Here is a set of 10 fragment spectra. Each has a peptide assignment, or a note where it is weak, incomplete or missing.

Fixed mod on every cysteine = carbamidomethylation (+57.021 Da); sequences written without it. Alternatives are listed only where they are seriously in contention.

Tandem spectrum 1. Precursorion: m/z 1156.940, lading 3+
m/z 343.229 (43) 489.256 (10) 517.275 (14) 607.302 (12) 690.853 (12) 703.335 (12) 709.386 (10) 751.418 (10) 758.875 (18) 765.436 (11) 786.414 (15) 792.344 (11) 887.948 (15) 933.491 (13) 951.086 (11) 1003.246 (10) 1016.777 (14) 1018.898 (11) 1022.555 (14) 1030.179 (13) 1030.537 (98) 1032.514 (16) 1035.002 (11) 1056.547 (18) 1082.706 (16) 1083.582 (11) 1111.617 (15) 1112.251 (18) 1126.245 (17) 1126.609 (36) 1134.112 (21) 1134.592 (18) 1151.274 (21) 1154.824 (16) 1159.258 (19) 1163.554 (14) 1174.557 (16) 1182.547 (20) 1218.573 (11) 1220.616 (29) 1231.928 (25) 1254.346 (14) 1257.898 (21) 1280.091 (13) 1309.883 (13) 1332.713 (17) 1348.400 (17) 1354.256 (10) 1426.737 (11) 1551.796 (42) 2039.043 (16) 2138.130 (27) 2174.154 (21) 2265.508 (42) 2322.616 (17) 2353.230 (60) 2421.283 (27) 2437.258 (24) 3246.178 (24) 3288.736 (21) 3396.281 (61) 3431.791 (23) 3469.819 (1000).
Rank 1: GGKPQFGLGELSAHATPAFTAVLTSPFPASGMPVK
Probability correct: 60%
Next best: none found
Interpreted peaks: y3 at 343.229; y15²⁺ at 751.418; y8 at 786.414; y9 at 933.491; y10 at 1030.537; prec-NH3³⁺ at 1151.274; b16 at 1551.796; b21 at 2039.043; b22 at 2138.130; b25-H2O at 2421.283

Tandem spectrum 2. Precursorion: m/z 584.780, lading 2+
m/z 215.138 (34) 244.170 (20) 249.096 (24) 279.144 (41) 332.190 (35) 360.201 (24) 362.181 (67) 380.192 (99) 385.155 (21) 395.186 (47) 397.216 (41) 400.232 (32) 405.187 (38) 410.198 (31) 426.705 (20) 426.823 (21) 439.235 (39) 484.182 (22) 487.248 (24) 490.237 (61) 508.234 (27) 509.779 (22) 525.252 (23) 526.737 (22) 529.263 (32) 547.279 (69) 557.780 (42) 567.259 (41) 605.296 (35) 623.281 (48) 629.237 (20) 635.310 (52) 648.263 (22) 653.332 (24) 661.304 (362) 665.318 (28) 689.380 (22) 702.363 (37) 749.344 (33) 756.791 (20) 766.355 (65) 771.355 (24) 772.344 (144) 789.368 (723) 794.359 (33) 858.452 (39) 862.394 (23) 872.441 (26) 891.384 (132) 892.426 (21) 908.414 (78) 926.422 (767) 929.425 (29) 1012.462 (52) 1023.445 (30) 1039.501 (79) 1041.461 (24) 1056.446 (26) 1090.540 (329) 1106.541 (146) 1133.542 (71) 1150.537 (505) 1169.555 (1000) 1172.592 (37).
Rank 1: EIHQDWANR
Probability correct: 99%
Next best: none found
Cleavages seen: 6 of 8 | From protein: Protein BRICK1 (BRK1, Q8WUW1) | Protein's organism: Homo sapiens | Residues the ladder does not order: A7-R9
Interpreted peaks: a2 at 215.138; y3 at 360.201; b3-H2O at 362.181; b3 at 380.192; y6²⁺ at 395.186; b6²⁺ at 405.187; b4-H2O at 490.237; b5 at 623.281; y5 at 661.304; y6-H2O at 771.355; y6-NH3 at 772.344; y6 at 789.368; b7-H2O at 862.394; y7-H2O at 908.414; y7 at 926.422; y8 at 1039.501

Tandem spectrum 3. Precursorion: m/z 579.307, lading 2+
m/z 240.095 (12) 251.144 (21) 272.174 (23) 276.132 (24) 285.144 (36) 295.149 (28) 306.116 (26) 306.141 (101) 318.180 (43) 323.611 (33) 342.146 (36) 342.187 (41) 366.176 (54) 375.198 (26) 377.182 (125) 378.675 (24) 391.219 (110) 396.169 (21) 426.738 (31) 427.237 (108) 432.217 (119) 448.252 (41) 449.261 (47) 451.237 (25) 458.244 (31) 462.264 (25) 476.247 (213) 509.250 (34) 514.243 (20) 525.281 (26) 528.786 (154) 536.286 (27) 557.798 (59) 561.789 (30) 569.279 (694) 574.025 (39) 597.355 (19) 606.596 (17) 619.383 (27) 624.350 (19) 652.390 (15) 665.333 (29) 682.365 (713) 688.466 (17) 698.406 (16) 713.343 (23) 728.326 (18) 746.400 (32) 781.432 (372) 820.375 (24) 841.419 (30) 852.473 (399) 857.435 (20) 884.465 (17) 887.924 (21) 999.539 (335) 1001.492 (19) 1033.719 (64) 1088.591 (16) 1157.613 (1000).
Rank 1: TGFAVIHDAAR
Probability correct: 99%
Next best: none found
Cleavages seen: 8 of 10 | From protein: Cyclin-dependent kinase 4 inhibitor C (CDKN2C, P42773) | Protein's organism: Homo sapiens | Residues the ladder does not order: A9-R11
Interpreted peaks: int(GFA) at 276.132; y5²⁺ at 285.144; b3 at 306.141; int(FAV) at 318.180; int(IHD) at 366.176; b4 at 377.182; y7²⁺ at 391.219; y8²⁺ at 426.738; y4 at 432.217; b5-H2O at 458.244; b5 at 476.247; y10²⁺ at 528.786; y5 at 569.279; y6-NH3 at 665.333; y6 at 682.365; y7 at 781.432; b8 at 841.419; y8 at 852.473; y9 at 999.539; prec at 1157.613

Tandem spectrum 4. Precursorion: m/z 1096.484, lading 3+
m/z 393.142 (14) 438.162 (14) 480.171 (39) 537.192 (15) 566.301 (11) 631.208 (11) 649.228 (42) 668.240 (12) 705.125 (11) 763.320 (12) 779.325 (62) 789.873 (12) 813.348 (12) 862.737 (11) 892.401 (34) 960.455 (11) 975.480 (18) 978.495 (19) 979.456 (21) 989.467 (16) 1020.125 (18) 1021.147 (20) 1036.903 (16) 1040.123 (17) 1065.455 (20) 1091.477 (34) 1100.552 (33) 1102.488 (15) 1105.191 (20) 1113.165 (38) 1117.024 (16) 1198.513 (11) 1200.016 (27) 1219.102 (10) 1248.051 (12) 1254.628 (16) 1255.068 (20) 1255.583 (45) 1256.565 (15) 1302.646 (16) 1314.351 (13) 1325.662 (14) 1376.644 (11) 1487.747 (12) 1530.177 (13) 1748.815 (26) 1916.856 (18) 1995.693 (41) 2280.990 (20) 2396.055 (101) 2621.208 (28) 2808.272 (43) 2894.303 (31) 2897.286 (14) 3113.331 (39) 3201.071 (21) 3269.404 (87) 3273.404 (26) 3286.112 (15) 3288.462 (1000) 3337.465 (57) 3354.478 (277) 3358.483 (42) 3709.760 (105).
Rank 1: NDYSGEILNNCCVMEYHQATGTLSAHFR
Probability correct: 90%
Next best: none found
Cleavages seen: 9 of 27 | From protein: Signal transducer and activator of transcription 5B (STAT5B, P51692) | Protein's organism: Homo sapiens | Residues the ladder does not order: N1-D2, E6-I7, N9-V13, M14-Y16, H17-F27
Interpreted peaks: b3 at 393.142; b4 at 480.171; b5 at 537.192; b7 at 779.325; b8 at 892.401; y26³⁺ at 1020.125; b10-H2O at 1102.488; y20²⁺ at 1198.513; y21²⁺ at 1255.068; y12 at 1325.662; y15 at 1748.815; y20 at 2396.055; y24 at 2808.272; b27 at 3113.331

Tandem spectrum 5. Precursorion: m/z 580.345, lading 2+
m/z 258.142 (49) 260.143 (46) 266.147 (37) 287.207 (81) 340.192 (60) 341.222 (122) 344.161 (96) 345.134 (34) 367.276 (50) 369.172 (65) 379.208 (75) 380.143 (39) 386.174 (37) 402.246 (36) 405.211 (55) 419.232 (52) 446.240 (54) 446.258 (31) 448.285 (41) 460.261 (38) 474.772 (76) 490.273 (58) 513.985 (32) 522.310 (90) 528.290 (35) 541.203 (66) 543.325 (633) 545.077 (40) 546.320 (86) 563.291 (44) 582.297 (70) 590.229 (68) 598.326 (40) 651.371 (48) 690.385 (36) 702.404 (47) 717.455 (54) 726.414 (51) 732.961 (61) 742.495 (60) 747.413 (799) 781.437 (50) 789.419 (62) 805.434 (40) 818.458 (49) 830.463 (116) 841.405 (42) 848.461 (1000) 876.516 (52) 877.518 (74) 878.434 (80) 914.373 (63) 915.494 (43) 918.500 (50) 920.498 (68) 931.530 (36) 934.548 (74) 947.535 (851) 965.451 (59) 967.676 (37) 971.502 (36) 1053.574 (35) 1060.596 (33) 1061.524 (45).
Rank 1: VLVTGFPASLR
Probability correct: 99%
Next best: none found
Cleavages seen: 6 of 10 | From protein: Interferon-induced 35 kDa protein (IFI35, P80217) | Protein's organism: Homo sapiens | Residues the ladder does not order: P7-R11
Interpreted peaks: int(VTG) at 258.142; int(VTGF) at 405.211; y5 at 543.325; y6 at 690.385; y7 at 747.413; y8-H2O at 830.463; y8 at 848.461; y9 at 947.535; y10 at 1060.596

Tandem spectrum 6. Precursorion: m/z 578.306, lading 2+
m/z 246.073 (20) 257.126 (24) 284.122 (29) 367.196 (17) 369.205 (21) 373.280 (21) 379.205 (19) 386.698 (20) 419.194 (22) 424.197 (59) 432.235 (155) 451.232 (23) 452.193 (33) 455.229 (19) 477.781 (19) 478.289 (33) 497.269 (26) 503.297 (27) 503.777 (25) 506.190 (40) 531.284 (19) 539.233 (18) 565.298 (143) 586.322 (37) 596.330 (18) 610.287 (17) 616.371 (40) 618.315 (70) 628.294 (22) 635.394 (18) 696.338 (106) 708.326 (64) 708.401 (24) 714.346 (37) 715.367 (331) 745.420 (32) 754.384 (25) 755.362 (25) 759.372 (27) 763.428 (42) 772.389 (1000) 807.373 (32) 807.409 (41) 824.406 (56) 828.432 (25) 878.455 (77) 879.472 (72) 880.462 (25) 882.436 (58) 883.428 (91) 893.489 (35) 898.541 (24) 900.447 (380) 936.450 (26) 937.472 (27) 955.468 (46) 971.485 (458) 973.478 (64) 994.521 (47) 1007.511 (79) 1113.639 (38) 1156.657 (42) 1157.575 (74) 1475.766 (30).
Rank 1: ALAQGPWWAR
Probability correct: 99%
Next best: none found
Cleavages seen: 6 of 9 | From protein: 1-phosphatidylinositol 4,5-bisphosphate phosphodiesterase delta-1 (PLCD1, P51178) | Protein's organism: Homo sapiens | Residues the ladder does not order: A1-L2, W8-R10
Interpreted peaks: int(AQG) at 257.126; b4-NH3 at 367.196; y6²⁺ at 386.698; y3 at 432.235; y4 at 618.315; y5 at 715.367; y6-NH3 at 755.362; y6 at 772.389; y7-NH3 at 883.428; y7 at 900.447; y8 at 971.485

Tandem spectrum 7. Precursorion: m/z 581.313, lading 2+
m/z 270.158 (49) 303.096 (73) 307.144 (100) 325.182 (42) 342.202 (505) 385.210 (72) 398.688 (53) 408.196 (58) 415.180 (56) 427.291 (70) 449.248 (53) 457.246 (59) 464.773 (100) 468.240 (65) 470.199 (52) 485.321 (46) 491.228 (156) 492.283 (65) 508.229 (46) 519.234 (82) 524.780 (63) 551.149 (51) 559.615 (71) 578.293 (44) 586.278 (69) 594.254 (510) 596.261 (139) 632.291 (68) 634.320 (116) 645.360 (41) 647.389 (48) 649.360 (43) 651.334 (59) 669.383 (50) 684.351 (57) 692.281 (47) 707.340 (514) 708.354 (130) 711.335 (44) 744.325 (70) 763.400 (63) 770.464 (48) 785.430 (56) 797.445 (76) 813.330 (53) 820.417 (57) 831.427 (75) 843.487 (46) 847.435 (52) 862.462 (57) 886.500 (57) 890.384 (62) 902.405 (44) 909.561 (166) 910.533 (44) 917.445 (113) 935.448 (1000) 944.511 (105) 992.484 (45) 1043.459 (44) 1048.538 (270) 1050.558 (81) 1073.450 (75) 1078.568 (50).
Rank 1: ILDILGETCK
Probability correct: 99%
Next best: none found
Cleavages seen: 7 of 9 | Residues the ladder does not order: G6-E7, C9-K10
Interpreted peaks: y2 at 307.144; b3 at 342.202; y3 at 408.196; y9²⁺ at 524.780; y5 at 594.254; y6 at 707.340; y7 at 820.417; y8-H2O at 917.445; y8 at 935.448; y9 at 1048.538

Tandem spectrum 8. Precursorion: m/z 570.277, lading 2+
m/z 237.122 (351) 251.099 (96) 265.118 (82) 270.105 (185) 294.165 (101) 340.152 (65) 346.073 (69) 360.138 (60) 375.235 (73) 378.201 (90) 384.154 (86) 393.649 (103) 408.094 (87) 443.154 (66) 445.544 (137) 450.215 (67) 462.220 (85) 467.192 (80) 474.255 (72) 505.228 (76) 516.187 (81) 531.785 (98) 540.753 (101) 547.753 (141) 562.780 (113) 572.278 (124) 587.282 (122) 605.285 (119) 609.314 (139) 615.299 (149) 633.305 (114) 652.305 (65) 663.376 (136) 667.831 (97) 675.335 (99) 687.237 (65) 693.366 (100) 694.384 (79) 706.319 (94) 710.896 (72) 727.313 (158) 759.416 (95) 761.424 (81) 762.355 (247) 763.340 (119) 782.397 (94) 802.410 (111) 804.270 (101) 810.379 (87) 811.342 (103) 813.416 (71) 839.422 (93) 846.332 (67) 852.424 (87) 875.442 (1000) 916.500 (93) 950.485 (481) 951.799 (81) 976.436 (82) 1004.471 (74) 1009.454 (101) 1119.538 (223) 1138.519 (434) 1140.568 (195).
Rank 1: TYLEEELDK
Probability correct: 90%
Next best: none found
Cleavages seen: 3 of 8 | From protein: Kynureninase (KYNU, Q16719) | Protein's organism: Homo sapiens | Residues the ladder does not order: T1-Y2, E5-K9
Interpreted peaks: a2 at 237.122; b2 at 265.118; b3 at 378.201; y5-H2O at 615.299; y5 at 633.305; y6 at 762.355; y7 at 875.442

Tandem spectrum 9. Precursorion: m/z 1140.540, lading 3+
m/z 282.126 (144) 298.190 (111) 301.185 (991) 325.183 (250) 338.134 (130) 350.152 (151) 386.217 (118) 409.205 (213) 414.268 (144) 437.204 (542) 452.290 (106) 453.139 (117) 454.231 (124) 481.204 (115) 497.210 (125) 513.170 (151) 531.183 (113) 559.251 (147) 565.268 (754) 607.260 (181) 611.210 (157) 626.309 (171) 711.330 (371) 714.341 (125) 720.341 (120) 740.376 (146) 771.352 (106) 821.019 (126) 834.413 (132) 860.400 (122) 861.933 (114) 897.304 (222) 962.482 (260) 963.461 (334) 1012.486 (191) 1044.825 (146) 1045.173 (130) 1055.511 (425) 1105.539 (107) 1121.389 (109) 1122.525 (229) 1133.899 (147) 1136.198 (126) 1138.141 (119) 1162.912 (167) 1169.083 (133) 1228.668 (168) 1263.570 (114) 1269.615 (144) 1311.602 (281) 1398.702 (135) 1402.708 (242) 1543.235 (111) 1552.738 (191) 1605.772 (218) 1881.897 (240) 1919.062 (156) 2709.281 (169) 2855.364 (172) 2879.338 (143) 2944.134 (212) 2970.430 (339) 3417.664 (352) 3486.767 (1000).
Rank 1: [-17.0265]-QEPVQFGEIGGHTQINYVQWYECGTTIPGK
Probability correct: 90%
Next best: none found
Cleavages seen: 8 of 29 | From protein: Target of Nesh-SH3 (ABI3BP, Q7Z7G0) | Protein's organism: Homo sapiens | Residues the ladder does not order: Q1-P3, F6-Y17, W20-T26, P28-K30
Interpreted peaks: y3 at 301.185; b3 at 338.134; y4 at 414.268; b4 at 437.204; int(EPVQ) at 454.231; b5 at 565.268; y12-H2O²⁺ at 711.330; y12²⁺ at 720.341; y11 at 1311.602; b17 at 1881.897; y25 at 2855.364

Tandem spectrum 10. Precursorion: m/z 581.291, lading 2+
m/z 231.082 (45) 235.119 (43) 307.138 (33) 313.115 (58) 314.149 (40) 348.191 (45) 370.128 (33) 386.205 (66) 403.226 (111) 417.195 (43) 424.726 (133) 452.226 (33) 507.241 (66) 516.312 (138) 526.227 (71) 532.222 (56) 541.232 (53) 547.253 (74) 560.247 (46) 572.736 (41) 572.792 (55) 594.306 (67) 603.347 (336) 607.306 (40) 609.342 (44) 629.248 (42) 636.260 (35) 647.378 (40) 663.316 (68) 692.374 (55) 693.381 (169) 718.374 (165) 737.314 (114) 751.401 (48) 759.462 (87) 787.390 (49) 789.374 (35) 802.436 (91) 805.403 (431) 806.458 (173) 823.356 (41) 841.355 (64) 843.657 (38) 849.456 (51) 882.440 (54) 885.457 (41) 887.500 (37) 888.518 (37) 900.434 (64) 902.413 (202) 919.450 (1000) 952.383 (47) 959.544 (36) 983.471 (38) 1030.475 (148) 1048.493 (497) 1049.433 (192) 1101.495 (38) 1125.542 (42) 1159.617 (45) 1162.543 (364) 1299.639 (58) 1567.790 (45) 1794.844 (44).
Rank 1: IENSDSLEVR
Probability correct: 99%
Next best: none found
Cleavages seen: 7 of 9 | From protein: Hemicentin-1 (HMCN1, Q96RW7) | Protein's organism: Homo sapiens | Residues the ladder does not order: E8-R10
Interpreted peaks: y3-NH3 at 386.205; y3 at 403.226; y4 at 516.312; b5-H2O at 541.232; y5 at 603.347; b6-NH3 at 629.248; y6 at 718.374; y7-H2O at 787.390; y7 at 805.403; y8-NH3 at 902.413; y8 at 919.450; y9-H2O at 1030.475; y9 at 1048.493

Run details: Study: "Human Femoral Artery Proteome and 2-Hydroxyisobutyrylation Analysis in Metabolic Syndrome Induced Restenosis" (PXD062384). The material is from Homo sapiens. Proteolysis: trypsin. Instrument for these spectra: timsTOF Pro. Multiply charged fragments may be listed at their singly charged m/z, since the data were charge-deconvoluted.